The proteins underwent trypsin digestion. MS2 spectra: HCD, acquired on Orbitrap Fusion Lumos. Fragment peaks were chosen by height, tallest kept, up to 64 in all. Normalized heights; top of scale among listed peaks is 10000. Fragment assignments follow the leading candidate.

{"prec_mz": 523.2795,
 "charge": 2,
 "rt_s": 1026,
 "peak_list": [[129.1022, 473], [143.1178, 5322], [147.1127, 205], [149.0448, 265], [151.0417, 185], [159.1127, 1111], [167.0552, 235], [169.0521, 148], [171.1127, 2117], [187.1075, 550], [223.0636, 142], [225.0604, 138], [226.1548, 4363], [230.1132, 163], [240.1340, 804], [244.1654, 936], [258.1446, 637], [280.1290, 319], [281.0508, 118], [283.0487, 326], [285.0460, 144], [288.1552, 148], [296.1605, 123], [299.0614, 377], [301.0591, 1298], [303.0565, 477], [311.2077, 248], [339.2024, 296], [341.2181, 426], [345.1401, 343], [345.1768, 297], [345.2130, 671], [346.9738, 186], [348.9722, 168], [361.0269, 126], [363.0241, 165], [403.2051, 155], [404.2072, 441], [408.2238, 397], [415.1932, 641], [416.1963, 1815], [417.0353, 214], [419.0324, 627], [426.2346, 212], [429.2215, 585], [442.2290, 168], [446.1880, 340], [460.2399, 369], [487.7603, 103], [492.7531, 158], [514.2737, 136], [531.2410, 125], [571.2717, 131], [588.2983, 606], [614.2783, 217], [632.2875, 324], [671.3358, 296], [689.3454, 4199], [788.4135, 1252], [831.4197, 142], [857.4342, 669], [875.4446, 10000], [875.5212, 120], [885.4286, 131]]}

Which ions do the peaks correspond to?
y1 +K 147.11 | y2 +P 244.17 | y3 +T 345.21 | y4 +D 460.24 | y5 +Q 588.30 | y6 +T 689.35 | y6++ 345.18 | y7 +V 788.41 | y8 +S 875.44 | y9++ +V 487.76 | b2 +AV 171.11 | b3 +S 258.14 | y1-H2O 129.10 | y2-H2O 226.15 | y4-H2O 442.23 | y5-NH3 571.27 | y6-H2O 671.34 | y8-H2O 857.43 | y8-H2O++ 429.22 | b3-H2O 240.13 | b4-H2O 339.20 | a2 143.12 | precursor-H2O++ 514.27 | VS-CO internal 159.11 | VS internal 187.11 | TQ internal 230.11 | SVT internal 288.16 | TQD internal 345.14 | TQDT internal 446.19

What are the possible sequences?
AVSVTQDTPK, probability 99%

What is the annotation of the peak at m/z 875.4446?
The peak at m/z 875.4446 is y8: the last 8 residues (SVTQDTPK), charge 1+.